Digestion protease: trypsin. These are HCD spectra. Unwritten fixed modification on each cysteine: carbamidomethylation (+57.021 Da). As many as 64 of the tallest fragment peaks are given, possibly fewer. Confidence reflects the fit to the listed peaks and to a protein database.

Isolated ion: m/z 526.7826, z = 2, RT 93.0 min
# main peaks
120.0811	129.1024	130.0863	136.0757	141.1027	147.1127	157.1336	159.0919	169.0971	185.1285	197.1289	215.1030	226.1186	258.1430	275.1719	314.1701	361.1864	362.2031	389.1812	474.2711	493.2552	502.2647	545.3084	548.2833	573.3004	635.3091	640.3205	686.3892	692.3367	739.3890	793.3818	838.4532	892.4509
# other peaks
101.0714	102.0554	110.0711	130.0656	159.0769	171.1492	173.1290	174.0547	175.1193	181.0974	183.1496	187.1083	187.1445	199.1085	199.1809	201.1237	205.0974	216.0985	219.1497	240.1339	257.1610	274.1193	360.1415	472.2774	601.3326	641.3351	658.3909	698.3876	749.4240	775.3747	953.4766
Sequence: VDVVFGW[Trp->Kynurenin]AR
Confidence: 85%
Modifications: oxidation to kynurenine on W7
Precursor error: +5.3 ppm
Matched intensity: 19%
Backbone bonds with an ion: 6 of 8
Measured neutral mass: 1051.551 Da
Residues the ladder does not order: G6-A8
Peak annotations: 120.0811 F immonium, 159.0919 W immonium, 175.1193 y1, 187.1083 a2, 215.1030 b2, 314.1701 b3, 493.2552 y4, 640.3205 y5, 739.3890 y6, 838.4532 y7, 953.4766 y8